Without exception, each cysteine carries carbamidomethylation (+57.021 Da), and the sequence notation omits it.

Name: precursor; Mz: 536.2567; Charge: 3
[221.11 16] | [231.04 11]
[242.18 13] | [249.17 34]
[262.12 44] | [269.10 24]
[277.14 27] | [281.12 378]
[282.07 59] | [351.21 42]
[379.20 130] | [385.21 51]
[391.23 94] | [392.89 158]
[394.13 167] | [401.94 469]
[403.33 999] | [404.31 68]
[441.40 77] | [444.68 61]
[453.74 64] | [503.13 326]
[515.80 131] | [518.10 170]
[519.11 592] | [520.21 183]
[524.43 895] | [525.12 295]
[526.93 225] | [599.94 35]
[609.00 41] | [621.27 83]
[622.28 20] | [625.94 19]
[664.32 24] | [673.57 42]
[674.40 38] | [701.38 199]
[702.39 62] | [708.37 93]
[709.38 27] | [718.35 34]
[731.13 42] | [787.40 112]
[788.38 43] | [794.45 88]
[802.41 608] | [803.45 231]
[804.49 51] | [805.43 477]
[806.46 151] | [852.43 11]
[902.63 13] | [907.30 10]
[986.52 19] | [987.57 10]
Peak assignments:
242.18 b2
262.12 y2
351.21 b6 2+
391.23 y3
392.89 b7-H2O 2+
394.13 y7-H2O 2+
401.94 b7 2+
403.33 y7 2+
441.40 b8-H2O 2+
453.74 y8 2+
518.10 y9 2+
599.94 b11-H2O 2+
609.00 b11 2+
621.27 y5
622.28 y5 M+1
664.32 b12-H2O 2+
673.57 b12 2+
701.38 b6
702.39 b6 M+1
708.37 y6
709.38 y6 M+1
787.40 y7-H2O
802.41 b7
803.45 b7 M+1
805.43 y7
806.46 y7 M+1
986.52 b9
987.57 b9 M+1
Peptide: KLDSQETPSTEESR
P(correct): 99%
Modified residues: none
Theoretical neutral mass: 1605.7482 Da
Precursor mass error: +0.0 ppm
Share of listed intensity explained: 54%
Bonds covered: 8 of 13
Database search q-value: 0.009
Taxon: Saccharomyces cerevisiae
Peptide ends: one end was not made by the enzyme
Order not shown by the fragments: K1-L2, D3-Q5, T10-E11, S13-R14

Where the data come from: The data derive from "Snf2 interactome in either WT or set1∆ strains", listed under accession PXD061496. Derived from Saccharomyces cerevisiae. The sample: material: Snf2-GFP affinity purification; extract: GFP nanobody pull-down, in-gel trypsin digest. Peptides were produced with trypsin as the protease. The measurements were made on Orbitrap Fusion. Expect fragment mass errors of up to 0.5 m/z.